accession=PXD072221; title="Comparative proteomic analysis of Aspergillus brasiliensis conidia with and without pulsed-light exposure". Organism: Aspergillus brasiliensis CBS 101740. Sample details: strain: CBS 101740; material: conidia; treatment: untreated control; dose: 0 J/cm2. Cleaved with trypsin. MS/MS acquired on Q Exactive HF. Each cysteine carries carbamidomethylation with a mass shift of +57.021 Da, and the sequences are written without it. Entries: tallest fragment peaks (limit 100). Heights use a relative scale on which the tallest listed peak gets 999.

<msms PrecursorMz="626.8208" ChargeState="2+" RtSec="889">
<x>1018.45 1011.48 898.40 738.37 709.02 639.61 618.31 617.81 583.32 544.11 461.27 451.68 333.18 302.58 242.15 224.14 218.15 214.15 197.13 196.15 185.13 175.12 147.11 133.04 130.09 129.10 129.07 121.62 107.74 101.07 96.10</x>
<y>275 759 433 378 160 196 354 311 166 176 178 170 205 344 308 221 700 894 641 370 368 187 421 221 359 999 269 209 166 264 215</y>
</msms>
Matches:
  QILCYNKDAK (99%)
Modified residues: only the fixed ones | Formula: C54H89N15O17S | Monoisotopic mass: 1251.6282 Da | Intensity explained: 67% | Bond coverage: 7 of 9 | From protein: Fatty acid synthase subunit alpha (ASPBRDRAFT_205359, A0A1L9UUG5) | Residues: 77-86 | Organism: Aspergillus brasiliensis | Order taken from the database: Q1-I2, Y5-N6
What each peak is:
101.07: a1
129.10: y1-H2O
130.09: y1-NH3
133.04: imm C(cam)
147.11: y1
214.15: a2
218.15: y2
224.14: b2-H2O
242.15: b2
333.18: y3
461.27: y4
617.81: precursor-H2O²⁺
618.31: precursor-NH3²⁺
738.37: y6
898.40: y7
1011.48: y8
1018.45: b8-NH3